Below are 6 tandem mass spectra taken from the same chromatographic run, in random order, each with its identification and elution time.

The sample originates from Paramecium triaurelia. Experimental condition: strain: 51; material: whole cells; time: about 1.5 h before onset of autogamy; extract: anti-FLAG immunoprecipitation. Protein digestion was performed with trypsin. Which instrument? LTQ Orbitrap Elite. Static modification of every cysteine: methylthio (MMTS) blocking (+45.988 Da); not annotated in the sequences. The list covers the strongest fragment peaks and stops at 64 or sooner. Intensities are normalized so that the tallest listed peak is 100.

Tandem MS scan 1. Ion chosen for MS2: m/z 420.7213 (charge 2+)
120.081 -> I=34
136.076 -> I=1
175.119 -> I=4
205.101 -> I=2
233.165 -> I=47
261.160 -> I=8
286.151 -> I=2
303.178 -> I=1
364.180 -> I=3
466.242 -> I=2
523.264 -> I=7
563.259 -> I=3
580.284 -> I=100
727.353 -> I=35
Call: LFGGYQR
Confidence: secure
Other possibilities: none
Fragment matches:
| m/z | ion |
|---|---|
| 580.28 | y5 |
| 233.17 | a2 |
| 727.35 | y6 |
| 120.08 | imm F |
| 261.16 | b2 |
| 523.26 | y4 |
| 175.12 | y1 |
| 364.18 | y6²⁺ |
| 563.26 | y5-NH3 |
| 286.15 | y2-NH3 |
| 466.24 | y3 |
| 303.18 | y2 |
| 136.08 | imm Y |
Eluted at 40.9 min

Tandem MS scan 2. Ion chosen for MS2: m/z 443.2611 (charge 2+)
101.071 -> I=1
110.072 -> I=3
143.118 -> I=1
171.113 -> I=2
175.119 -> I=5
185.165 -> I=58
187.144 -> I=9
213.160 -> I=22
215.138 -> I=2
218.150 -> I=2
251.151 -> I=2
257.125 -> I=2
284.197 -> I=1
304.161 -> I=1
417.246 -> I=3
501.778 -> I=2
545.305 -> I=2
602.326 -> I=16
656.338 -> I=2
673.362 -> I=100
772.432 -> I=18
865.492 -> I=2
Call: IVAGQIER
Confidence: secure
Other possibilities: none
Fragment matches:
| m/z | ion |
|---|---|
| 673.36 | y6 |
| 185.17 | a2 |
| 213.16 | b2 |
| 772.43 | y7 |
| 602.33 | y5 |
| 175.12 | y1 |
| 417.25 | y3 |
| 257.13 | int. AGQ |
| 545.31 | y4 |
| 656.34 | y6-NH3 |
| 171.11 | int. VA |
| 304.16 | y2 |
| 284.20 | b3 |
| 143.12 | int. VA-CO |
| 101.07 | imm Q |
Eluted at 29.1 min

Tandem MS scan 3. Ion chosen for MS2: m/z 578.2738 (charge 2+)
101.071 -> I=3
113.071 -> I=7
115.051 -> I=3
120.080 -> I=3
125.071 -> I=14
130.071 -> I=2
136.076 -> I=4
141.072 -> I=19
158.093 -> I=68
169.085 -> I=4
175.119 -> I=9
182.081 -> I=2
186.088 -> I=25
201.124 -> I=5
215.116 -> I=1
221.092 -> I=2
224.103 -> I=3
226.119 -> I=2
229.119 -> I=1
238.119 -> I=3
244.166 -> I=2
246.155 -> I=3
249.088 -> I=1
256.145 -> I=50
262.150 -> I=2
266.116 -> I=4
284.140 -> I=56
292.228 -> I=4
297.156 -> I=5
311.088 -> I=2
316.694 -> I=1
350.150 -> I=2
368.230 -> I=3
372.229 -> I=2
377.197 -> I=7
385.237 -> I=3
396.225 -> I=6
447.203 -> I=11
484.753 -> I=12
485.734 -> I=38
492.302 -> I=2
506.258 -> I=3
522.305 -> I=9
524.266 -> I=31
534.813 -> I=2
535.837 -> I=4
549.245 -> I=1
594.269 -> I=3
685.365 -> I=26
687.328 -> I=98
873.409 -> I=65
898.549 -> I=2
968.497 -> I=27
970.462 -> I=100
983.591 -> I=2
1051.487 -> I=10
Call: NAPWYFMAR
Confidence: secure
Other possibilities: none
Fragment matches:
| m/z | ion |
|---|---|
| 970.46 | y7 |
| 687.33 | y5 |
| 158.09 | a2 |
| 873.41 | y6 |
| 284.14 | int. PW |
| 256.15 | int. PW-CO |
| 485.73 | y7²⁺ |
| 524.27 | y4 |
| 186.09 | b2 |
| 447.20 | int. PWY |
| 175.12 | y1 |
| 377.20 | y3 |
| 136.08 | imm Y |
| 266.12 | b3-NH3 |
| 120.08 | imm F |
| 594.27 | int. PWYF |
| 246.16 | y2 |
| 506.26 | y4-H2O |
| 350.15 | int. WY |
Eluted at 87.8 min

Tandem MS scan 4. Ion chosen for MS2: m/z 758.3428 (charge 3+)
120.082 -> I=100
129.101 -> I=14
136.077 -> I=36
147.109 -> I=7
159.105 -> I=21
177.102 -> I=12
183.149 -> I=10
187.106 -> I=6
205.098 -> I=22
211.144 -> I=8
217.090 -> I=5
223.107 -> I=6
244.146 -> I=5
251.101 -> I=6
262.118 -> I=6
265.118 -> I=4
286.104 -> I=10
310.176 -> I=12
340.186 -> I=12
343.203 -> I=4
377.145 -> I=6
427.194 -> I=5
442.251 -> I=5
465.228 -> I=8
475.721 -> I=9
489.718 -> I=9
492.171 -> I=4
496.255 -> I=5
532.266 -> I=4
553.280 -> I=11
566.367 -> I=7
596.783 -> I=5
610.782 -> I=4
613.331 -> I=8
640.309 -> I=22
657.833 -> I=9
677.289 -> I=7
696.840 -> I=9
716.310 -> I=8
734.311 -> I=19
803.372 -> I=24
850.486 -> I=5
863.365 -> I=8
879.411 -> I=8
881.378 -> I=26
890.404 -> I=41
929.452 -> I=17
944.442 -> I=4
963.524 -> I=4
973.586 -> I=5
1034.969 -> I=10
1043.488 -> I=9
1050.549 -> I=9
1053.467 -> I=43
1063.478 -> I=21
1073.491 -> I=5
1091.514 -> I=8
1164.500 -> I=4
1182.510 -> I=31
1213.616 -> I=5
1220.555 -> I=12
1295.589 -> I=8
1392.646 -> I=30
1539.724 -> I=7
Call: FGGDDNKFPLEYSYSGWYK
Confidence: secure
Other possibilities: none
Fragment matches:
| m/z | ion |
|---|---|
| 120.08 | imm F |
| 1053.47 | y8 |
| 890.40 | y7 |
| 136.08 | imm Y |
| 1182.51 | y9 |
| 1392.65 | y11 |
| 881.38 | b8 |
| 803.37 | y6 |
| 640.31 | y5 |
| 205.10 | b2 |
| 1063.48 | y18²⁺ |
| 734.31 | b7 |
| 129.10 | y1-H2O |
| 310.18 | y2 |
| 177.10 | a2 |
| 340.19 | int. PLE |
| 1220.56 | b11 |
| 553.28 | y4 |
| 1034.97 | y17²⁺ |
| 183.15 | int. PL-CO |
| 489.72 | b9²⁺ |
| 1091.51 | b10 |
| 863.37 | b8-H2O |
| 1295.59 | y10 |
| 211.14 | int. PL |
| 1539.72 | y12 |
| 223.11 | int. YS-CO |
| 377.15 | b4 |
| 251.10 | int. YS |
| 262.12 | b3 |
| 496.26 | y3 |
| 1164.50 | y9-H2O |
| 610.78 | b11²⁺ |
| 492.17 | b5 |
Eluted at 94.4 min

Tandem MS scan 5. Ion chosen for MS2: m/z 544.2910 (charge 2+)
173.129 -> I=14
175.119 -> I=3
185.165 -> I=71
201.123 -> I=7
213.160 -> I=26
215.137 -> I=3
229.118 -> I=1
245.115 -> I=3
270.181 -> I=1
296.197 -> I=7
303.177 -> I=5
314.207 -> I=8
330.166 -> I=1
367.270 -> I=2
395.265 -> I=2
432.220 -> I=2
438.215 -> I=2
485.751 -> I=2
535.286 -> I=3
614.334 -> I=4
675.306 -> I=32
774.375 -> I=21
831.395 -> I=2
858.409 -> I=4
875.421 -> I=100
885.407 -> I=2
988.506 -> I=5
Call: VITVENEQR
Confidence: secure
Other possibilities: none
Fragment matches:
| m/z | ion |
|---|---|
| 875.42 | y7 |
| 185.17 | a2 |
| 675.31 | y5 |
| 213.16 | b2 |
| 774.38 | y6 |
| 173.13 | int. TV-CO |
| 314.21 | b3 |
| 296.20 | b3-H2O |
| 201.12 | int. TV |
| 303.18 | y2 |
| 988.51 | y8 |
| 175.12 | y1 |
| 535.29 | prec-H2O²⁺ |
| 215.14 | int. IT |
| 395.27 | b4-H2O |
| 485.75 | y8-H2O²⁺ |
| 432.22 | y3 |
| 438.22 | y7²⁺ |
| 330.17 | int. TVE |
| 229.12 | int. VE |
Eluted at 28.8 min

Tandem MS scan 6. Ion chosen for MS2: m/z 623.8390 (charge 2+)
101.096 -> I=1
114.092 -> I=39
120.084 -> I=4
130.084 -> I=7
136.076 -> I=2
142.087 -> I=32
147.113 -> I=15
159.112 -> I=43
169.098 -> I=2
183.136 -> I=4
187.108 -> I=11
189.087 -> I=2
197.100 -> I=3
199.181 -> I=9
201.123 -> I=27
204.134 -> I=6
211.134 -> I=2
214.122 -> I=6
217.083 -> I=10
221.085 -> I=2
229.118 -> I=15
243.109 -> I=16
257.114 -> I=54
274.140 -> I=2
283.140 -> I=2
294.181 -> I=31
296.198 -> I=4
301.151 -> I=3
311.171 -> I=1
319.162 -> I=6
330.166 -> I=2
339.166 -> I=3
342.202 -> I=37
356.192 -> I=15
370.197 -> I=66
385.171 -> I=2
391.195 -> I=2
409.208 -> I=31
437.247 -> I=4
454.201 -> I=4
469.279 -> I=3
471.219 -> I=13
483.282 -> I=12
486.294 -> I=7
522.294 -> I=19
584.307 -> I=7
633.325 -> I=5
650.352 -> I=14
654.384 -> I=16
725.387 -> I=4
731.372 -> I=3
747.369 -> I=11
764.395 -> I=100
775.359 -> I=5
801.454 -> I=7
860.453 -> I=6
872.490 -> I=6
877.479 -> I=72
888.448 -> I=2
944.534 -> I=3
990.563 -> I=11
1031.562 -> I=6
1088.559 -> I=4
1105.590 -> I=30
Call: (ac)-VDLINQIDFK
Confidence: secure
Other possibilities: none
Fragment matches:
| m/z | ion |
|---|---|
| 764.40 | y6 |
| 877.48 | y7 |
| 370.20 | b3 |
| 257.11 | b2 |
| 114.09 | a1 |
| 342.20 | a3 |
| 142.09 | b1 |
| 409.21 | y3 |
| 294.18 | y2 |
| 1105.59 | y9 |
| 522.29 | y4 |
| 243.11 | int. NQ |
| 229.12 | a2 |
| 356.19 | int. INQ |
| 147.11 | y1 |
| 650.35 | y5 |
| 471.22 | int. NQID |
| 483.28 | b4 |
| 990.56 | y8 |
| 747.37 | y6-NH3 |
| 860.45 | y7-NH3 |
| 633.33 | y5-NH3 |
| 725.39 | b6 |
| 1088.56 | y9-NH3 |
| 469.28 | int. LINQ |
| 391.20 | y3-H2O |
Eluted at 121.5 min